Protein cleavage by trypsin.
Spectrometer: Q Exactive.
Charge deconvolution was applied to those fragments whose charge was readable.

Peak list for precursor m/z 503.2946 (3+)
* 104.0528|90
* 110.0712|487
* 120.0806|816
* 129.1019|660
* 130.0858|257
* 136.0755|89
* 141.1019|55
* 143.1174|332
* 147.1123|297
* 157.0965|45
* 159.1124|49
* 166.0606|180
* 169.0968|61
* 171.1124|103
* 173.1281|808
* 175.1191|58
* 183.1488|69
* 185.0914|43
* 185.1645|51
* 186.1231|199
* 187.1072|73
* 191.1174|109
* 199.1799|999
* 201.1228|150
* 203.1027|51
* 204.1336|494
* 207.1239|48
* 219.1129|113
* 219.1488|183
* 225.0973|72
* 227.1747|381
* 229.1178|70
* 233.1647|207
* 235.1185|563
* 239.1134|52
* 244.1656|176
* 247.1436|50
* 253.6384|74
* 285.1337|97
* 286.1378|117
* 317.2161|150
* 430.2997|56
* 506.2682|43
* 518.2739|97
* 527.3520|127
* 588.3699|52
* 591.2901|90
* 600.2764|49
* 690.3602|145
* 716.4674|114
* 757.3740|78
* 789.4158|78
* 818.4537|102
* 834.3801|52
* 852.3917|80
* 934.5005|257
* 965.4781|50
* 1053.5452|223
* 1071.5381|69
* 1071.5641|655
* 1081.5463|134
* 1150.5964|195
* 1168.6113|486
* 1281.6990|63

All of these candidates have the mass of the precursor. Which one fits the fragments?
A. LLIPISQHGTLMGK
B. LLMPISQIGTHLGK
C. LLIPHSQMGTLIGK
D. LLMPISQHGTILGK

The answer is LLIPHSQMGTLIGK, option C. The counts of b and y ions that match are 6 for A, 6 for B, 11 for C and 8 for D.

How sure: 0.99
Annotation: [(104.0528, "imm(M)"), (110.0712, "imm(H)"), (129.1019, "y1-H2O"), (130.0858, "y1-NH3"), (143.1174, "internal IG-CO"), (147.1123, "y1"), (159.1124, "y3 2+"), (171.1124, "internal IG"), (186.1231, "y2-H2O"), (187.1072, "y2-NH3"), (199.1799, "a2"), (204.1336, "y2"), (207.1239, "internal PH-CO"), (225.0973, "internal HS"), (227.1747, "b2"), (235.1185, "internal PH"), (317.2161, "y3"), (430.2997, "y4"), (588.3699, "y6"), (934.5005, "y9"), (1053.5452, "y10-H2O"), (1071.5641, "y10"), (1150.5964, "y11-H2O"), (1168.6113, "y11"), (1281.6990, "y12")]